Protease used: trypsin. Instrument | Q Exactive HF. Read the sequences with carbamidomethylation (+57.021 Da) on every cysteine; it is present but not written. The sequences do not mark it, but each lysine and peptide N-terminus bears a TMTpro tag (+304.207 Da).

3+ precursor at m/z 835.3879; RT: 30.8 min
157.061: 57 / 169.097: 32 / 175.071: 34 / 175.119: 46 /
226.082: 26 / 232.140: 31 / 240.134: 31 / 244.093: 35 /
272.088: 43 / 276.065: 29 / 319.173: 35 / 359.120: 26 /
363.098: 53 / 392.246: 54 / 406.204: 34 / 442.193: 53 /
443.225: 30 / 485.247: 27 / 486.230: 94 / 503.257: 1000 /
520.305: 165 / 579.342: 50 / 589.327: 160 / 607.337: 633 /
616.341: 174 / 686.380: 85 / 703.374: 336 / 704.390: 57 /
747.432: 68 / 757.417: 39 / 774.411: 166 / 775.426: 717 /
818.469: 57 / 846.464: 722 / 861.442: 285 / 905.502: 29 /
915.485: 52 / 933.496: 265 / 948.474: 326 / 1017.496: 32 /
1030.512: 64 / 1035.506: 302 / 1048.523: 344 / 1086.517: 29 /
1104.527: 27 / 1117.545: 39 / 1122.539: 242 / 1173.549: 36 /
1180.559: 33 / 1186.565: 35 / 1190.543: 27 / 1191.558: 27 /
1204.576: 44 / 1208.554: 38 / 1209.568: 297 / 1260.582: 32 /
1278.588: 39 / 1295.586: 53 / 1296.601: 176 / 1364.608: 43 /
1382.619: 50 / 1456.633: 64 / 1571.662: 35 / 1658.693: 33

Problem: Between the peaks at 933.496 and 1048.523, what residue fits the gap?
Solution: The spacing of 115.027 matches aspartate (D), whose residue mass is 115.027.

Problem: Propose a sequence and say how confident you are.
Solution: SQSPAASDCSSSSSSASLPSSGR
P(correct): 0.99
Other possibilities: none

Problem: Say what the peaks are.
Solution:
* 503.257 = y5
* 846.464 = b6
* 775.426 = b5
* 607.337 = b3
* 1048.523 = b8
* 703.374 = y7
* 948.474 = y10
* 1035.506 = y11
* 1209.568 = y13
* 861.442 = y9
* 933.496 = b7
* 1122.539 = y12
* 1296.601 = y14
* 616.341 = y6
* 774.411 = y8
* 520.305 = b2
* 589.327 = b3-H2O
* 486.230 = y5-NH3
* 686.380 = b4-H2O
* 747.432 = a5
* 1030.512 = b8-H2O
* 1456.633 = y15
* 704.390 = b4
* 818.469 = a6
* 157.061 = internal SS-H2O
* 392.246 = b1
* 442.193 = internal PAASD
* 1295.586 = b10
* 363.098 = internal SDC
* 915.485 = b7-H2O
* 1382.619 = b11
* 579.342 = a3
* 175.119 = y1
* 1364.608 = b11-H2O
* 757.417 = b5-H2O
* 1278.588 = y14-H2O
* 1208.554 = b9
* 319.173 = y3
* 1571.662 = y16
* 406.204 = y4
* 175.071 = internal SS
* 1180.559 = a9
* 1658.693 = y17
* 169.097 = internal PA
* 1017.496 = y11-H2O
* 232.140 = y2
* 240.134 = internal PAA
* 276.065 = internal DC
* 905.502 = a7
* 1104.527 = y12-H2O
* 485.247 = y5-H2O
* 1191.558 = y13-H2O
* 1190.543 = b9-H2O

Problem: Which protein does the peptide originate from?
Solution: BAG family molecular chaperone regulator 3 (Bag3, A6IA08), residues 174 to 196.

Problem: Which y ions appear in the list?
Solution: y1, y2, y3, y4, y5, y6, y7, y8, y9, y10, y11, y12, y13, y14, y15, y16 and y17.

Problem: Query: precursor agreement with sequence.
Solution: The mass error is +0.1 ppm, as the calculated m/z is 835.3879.